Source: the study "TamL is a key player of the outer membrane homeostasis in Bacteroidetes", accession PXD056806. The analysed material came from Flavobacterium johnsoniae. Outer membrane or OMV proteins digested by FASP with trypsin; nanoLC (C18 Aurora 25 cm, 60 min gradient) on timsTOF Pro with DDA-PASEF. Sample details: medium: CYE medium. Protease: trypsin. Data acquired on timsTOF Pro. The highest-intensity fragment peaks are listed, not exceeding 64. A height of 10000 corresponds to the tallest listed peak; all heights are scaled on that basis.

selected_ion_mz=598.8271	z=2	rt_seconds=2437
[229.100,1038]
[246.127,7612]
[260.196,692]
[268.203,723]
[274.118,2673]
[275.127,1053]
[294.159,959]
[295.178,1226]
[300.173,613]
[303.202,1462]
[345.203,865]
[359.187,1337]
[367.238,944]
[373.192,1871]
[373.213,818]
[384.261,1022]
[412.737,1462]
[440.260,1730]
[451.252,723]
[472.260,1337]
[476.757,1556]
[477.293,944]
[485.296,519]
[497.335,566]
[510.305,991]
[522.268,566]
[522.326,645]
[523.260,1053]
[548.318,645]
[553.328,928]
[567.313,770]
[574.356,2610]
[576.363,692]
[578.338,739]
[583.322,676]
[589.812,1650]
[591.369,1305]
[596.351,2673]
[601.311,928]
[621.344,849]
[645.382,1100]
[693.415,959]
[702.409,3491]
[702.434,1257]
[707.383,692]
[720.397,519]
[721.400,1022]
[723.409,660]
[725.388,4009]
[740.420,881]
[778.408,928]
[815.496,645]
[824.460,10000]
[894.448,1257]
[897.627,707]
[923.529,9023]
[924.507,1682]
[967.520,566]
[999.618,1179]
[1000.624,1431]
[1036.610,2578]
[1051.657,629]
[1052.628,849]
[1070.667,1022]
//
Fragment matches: a2 (246.127), b2 (274.118), y3 (303.202), b3 (373.192), y8 2+ (412.737), y4 (440.260), b4 (472.260), y10-NH3 2+ (510.305), p-H2O 2+ (589.812), y6 (596.351), b5 (601.311), y7-H2O (707.383), y7 (725.388), y8 (824.460), b8 (894.448), y9 (923.529), y10 (1036.610)
Peptide: C(cam)IVVEGVHVGK
ID confidence: 0.99
Mods: carbamidomethylation on C1
Molecular formula: C52H89N15O15S
Calculated mass: 1195.6383 Da
Error: +1.1 ppm
Matched intensity: 53%
Bonds covered: 7 of 10
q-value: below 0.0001
Neutral mass: 1195.640 Da